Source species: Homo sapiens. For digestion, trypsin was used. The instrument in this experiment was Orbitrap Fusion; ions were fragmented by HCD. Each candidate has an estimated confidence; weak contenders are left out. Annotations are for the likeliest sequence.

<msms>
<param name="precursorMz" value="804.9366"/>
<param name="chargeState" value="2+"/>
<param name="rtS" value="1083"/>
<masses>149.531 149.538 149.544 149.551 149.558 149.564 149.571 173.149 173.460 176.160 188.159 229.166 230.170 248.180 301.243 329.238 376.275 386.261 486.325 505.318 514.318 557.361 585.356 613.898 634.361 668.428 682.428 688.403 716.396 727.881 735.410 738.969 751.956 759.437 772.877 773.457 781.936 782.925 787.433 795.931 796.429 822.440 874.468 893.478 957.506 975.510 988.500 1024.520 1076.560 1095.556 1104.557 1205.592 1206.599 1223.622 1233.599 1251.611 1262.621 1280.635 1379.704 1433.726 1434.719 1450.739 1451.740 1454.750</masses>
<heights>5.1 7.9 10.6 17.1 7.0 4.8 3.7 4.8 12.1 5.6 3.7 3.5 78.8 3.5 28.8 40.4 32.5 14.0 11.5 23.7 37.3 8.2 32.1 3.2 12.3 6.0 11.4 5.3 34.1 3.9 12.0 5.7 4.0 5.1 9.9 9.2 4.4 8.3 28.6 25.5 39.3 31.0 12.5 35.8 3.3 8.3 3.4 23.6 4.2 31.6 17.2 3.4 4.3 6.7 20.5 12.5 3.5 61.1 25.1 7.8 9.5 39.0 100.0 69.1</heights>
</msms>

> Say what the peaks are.
376.275 = y1 +K[+229.1629] | 505.318 = y2 +E | 634.361 = y3 +E | 735.410 = y4 +T | 822.440 = y5 +S | 893.478 = y6 +A | 1024.520 = y7 +M | 1095.556 = y8 +A | 1223.622 = y9 +Q | 1280.635 = y10 +G | 329.238 = b1 +[+229.1629]-V | 386.261 = b2 +G | 514.318 = b3 +Q | 585.356 = b4 +A | 716.396 = b5 +M | 787.433 = b6 +A | 874.468 = b7 +S | 975.510 = b8 +T | 1104.557 = b9 +E | 1233.599 = b10 +E | 1262.621 = y10-H2O | 957.506 = b8-H2O | 301.243 = a1 | 486.325 = a3 | 557.361 = a4 | 688.403 = a5 | 759.437 = a6 | 1076.560 = a9 | 795.931 = parent-H2O^2 | 796.429 = parent-NH3^2 | 230.170 = cleaved tag

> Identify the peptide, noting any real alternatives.
[+229.1629]-VGQAMASTEEK[+229.1629]
Reliability: 0.99

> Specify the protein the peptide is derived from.
Dolichyl-diphosphooligosaccharide--protein glycosyltransferase subunit STT3A (STT3A, P46977), residues 555 to 565.

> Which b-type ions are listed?
b1, b2, b3, b4, b5, b6, b7, b8, b9 and b10.

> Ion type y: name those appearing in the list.
y1, y2, y3, y4, y5, y6, y7, y8, y9 and y10.